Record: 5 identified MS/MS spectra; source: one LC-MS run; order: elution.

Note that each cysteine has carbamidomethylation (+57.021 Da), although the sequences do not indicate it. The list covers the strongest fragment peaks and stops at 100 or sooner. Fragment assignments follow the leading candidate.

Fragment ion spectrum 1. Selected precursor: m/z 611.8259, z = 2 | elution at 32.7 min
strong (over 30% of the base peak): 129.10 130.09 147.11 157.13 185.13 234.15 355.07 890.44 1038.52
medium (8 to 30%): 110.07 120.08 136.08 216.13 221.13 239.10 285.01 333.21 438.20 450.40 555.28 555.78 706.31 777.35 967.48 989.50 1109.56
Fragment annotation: 129.10 y1-H2O+, 130.09 y1-NH3+, 147.11 y1+, 157.13 a2+, 185.13 b2+, 216.13 y2-H2O+, 234.15 y2+, 333.21 y3+, 555.28 y11++, 890.44 b9+, 967.48 y9+, 989.50 b10+, 1038.52 y10+, 1109.56 y11+
Ranking:
#1 LAAGAQQIDVSK + a sodium ion in place of a proton (+21.982 Da) (site open), 90%

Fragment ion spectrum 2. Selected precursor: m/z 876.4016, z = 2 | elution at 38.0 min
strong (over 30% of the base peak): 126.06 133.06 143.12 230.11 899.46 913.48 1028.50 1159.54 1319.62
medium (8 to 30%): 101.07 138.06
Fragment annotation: 101.07 imm Q, 133.06 y1+, 143.12 a2+, 230.11 int(TQ), 899.46 b8+, 1028.50 b9+, 1159.54 b10+
Ranking:
#1 AVSDRELQEMSTQGSN, 90%

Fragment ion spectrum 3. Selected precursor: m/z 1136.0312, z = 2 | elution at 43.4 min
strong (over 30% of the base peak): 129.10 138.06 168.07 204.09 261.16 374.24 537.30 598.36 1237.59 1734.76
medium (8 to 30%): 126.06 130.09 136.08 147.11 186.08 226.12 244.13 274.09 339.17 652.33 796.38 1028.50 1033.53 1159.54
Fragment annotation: 129.10 y1-H2O+, 130.09 y1-NH3+, 136.08 imm Y, 147.11 y1+, 244.13 y2-NH3+, 261.16 y2+, 374.24 y3+, 537.30 y4+, 652.33 y5+, 796.38 y7+, 1028.50 b9+, 1159.54 b10+, 1734.76 b16+
Ranking:
#1 AVSDRELQEMSTQGSN[Deamidated]YINK, 90%

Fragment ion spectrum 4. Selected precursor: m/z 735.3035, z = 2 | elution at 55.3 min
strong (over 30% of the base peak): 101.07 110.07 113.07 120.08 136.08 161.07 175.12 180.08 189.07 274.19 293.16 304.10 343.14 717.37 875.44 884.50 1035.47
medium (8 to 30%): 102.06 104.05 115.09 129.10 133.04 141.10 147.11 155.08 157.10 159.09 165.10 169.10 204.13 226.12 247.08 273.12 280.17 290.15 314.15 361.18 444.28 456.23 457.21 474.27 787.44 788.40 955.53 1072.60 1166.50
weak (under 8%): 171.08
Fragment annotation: 104.05 imm M, 133.04 imm C(cam), 159.09 imm W, 161.07 a2+, 175.12 y1+, 189.07 b2+, 273.12 y2-NH3+, 290.15 y2+, 304.10 b3+, 361.18 y3+, 474.27 y4+, 717.37 y6+, 788.40 y7+, 875.44 y8+, 1035.47 y9+, 1166.50 y10+
Ranking:
#1 GMDMCSAGWLADR, 99%

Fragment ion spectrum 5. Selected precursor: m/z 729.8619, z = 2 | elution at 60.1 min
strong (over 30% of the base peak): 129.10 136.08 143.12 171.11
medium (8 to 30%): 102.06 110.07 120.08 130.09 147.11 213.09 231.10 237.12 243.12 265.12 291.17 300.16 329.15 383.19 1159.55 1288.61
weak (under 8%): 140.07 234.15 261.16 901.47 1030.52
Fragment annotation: 102.06 imm E, 120.08 imm F, 129.10 y1-H2O+, 130.09 y1-NH3+, 143.12 a2+, 147.11 y1+, 171.11 b2+, 234.15 y2+, 237.12 int(E[Cation:Na]L-CO), 265.12 int(E[Cation:Na]L), 291.17 y3+, 300.16 b3+, 1030.52 y9+, 1159.55 y10+, 1288.61 y11+
Ranking:
#1 GIEEELQFSLGSK with a sodium ion in place of a proton (+21.982 Da) (unlocalised), 90%

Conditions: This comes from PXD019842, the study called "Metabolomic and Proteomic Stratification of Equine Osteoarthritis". The sample analysed here came from Equus caballus. Recorded for this sample: material: synovial fluid; extract: ProteoMiner depleted. The protease used was trypsin. Data were collected on Q Exactive.